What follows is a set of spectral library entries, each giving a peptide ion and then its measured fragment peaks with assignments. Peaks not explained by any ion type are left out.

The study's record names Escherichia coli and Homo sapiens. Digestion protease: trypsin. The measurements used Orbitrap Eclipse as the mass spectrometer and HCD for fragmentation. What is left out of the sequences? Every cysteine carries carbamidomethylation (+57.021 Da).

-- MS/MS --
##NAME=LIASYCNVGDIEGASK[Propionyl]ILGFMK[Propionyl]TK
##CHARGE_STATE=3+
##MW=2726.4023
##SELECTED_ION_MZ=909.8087
m/z,Rel. Int.,Ion
120.0806,63.73,imm F
129.1021,27.55,y1-H2O
136.0755,23.83,imm Y
147.1126,14.92,y1
199.1803,21.95,a2
216.0975,12.37,int. GAS
227.1755,18.18,b2
248.1606,18.15,y2
254.1498,31.53,int. IAS-H2O
272.1608,21.57,int. IAS
298.2124,15.08,b3
300.1556,11.27,int. IEG
367.2336,13.01,b4-H2O
432.2822,20.83,y3
520.2576,13.68,int. GFMK[Propionyl]
548.3061,14.34,b5
563.3224,27.91,y4
710.3909,25.57,y5
767.4127,100.00,y6
880.4957,79.68,y7
921.4487,16.76,b8
993.5786,40.77,y8
1093.5002,27.37,b10
1177.6979,14.26,y9
1206.5787,12.94,b11
1264.7288,14.76,y10
1392.7856,12.25,y12
1463.6727,10.39,b14
Confidence: 90%

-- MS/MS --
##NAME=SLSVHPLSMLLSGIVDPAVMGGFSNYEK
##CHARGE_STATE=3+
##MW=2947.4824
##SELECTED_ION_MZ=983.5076
m/z,Rel. Int.,Ion
110.0711,24.96,imm H
120.0806,39.76,imm F
129.1021,23.52,y1-H2O
136.0756,25.81,imm Y
201.1232,19.34,b2
258.1448,21.55,y2-H2O
268.1658,30.55,int. PAV
284.1244,19.23,int. DPA
383.1927,19.55,int. VDPA
506.2751,22.72,b5-H2O
524.2827,25.01,b5
650.3082,31.11,y12++
652.8544,18.15,b13-H2O++
844.3834,23.99,y7
901.4060,73.22,y8
934.4811,18.32,b9-H2O
952.4942,28.10,b9
1032.4454,79.23,y9
1065.5757,60.75,b10
1131.5117,28.30,y10
1164.5736,38.25,y22++
1178.6564,34.41,b11
1299.6057,100.00,y12
1304.7052,23.72,b13-H2O
1322.7131,63.54,b13
1414.6344,46.07,y13
1435.7883,22.21,b14
1513.6987,20.34,y14
1649.8909,28.76,b16
Confidence: 90%